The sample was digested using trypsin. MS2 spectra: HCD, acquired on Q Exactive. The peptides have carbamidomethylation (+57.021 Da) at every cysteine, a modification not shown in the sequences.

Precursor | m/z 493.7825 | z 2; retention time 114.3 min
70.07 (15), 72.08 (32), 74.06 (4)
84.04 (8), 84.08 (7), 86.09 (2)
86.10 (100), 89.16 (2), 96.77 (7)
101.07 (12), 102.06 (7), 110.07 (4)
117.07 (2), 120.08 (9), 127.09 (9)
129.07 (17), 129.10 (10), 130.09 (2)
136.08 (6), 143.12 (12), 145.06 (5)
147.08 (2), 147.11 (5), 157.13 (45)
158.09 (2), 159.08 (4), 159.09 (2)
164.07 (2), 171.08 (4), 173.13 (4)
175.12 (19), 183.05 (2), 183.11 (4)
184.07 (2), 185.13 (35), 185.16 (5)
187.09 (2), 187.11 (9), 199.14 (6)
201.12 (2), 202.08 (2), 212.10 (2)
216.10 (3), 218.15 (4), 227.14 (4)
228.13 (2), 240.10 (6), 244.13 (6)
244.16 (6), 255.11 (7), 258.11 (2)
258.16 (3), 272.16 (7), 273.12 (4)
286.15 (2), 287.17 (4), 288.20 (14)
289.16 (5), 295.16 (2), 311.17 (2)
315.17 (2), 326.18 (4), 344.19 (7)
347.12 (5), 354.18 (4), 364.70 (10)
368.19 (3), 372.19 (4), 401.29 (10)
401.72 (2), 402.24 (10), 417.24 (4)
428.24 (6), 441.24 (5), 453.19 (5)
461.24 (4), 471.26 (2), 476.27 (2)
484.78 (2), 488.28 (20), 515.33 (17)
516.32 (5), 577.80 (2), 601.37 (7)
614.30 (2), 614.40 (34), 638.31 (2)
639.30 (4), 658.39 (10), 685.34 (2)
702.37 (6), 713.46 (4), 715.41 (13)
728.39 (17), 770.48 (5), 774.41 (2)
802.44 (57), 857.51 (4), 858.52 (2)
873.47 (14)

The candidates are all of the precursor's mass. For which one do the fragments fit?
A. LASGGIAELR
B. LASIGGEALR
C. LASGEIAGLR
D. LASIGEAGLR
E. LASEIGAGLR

Best fit: A

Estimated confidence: 99%
Identified fragments: 86.10 -> Imm-L/I, 802.44 -> y8, 157.13 -> a2, 185.13 -> b2, 488.28 -> y4, 175.12 -> y1, 288.20 -> y2, 873.47 -> y9, 715.41 -> y7, 658.39 -> y6, 84.04 -> Imm-E-H2O, 102.06 -> Imm-E, 272.16 -> b3, 601.37 -> y5, 428.24 -> y9-H2O++, 244.16 -> a3, 145.06 -> internal SG, 159.08 -> internal AS, 417.24 -> y3, 368.19 -> b5-H2O, 158.09 -> y1-NH3, 228.13 -> internal GGI, 184.07 -> internal SGG-H2O, 202.08 -> internal SGG, 311.17 -> b4-H2O, 484.78 -> p-H2O++, 117.07 -> internal SG-CO, 401.72 -> y8++, 471.26 -> y4-NH3, 315.17 -> internal SGGI
Likely interfering peptide: GASGVVLLNR, charge 2, m/z 493.29; its peaks: 129.07 -> b2, 216.10 -> b3, 273.12 -> b4, 289.16 -> y2, 372.19 -> b5, 402.24 -> y3, 515.33 -> y4, 614.40 -> y5, 713.46 -> y6, 770.48 -> y7